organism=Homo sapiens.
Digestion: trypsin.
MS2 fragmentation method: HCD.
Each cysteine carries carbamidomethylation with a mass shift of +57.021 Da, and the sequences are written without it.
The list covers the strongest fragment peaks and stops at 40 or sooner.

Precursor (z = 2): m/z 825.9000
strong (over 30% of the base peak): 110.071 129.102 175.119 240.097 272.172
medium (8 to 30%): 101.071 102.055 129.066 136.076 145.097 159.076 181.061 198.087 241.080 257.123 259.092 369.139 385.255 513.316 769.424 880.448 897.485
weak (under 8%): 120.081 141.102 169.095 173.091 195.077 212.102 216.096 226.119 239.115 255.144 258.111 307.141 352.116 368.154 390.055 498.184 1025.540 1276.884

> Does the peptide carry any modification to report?
Yes, it bears cyclisation to pyroglutamate on the N-terminus.

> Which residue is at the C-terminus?
R (arginine).

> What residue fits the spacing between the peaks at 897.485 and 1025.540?
The residue mass of glutamine (Q) is 128.059, which matches the gap of 128.055.

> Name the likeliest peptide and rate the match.
[Gln->pyro-Glu]-QQEEQQQQQQLPR
Probability correct: 0.90

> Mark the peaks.
101.071	imm Q
102.055	imm E
175.119	y1+
212.102	a2+
240.097	b2+
241.080	EE-H2O internal
255.144	y2-NH3+
257.123	QQ internal
259.092	EE internal
272.172	y2+
352.116	b3-NH3+
369.139	b3+
385.255	y3+
498.184	b4+
513.316	y4+
769.424	y6+
880.448	y7-NH3+
897.485	y7+
1025.540	y8+

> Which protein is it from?
Bone morphogenetic protein 6 (BMP6, P22004), residues 109 to 121.

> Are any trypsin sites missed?
None.

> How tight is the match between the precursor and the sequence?
Theory gives m/z 825.8952; the error is then +5.9 ppm.

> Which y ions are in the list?
y1, y2, y3, y4, y6, y7 and y8.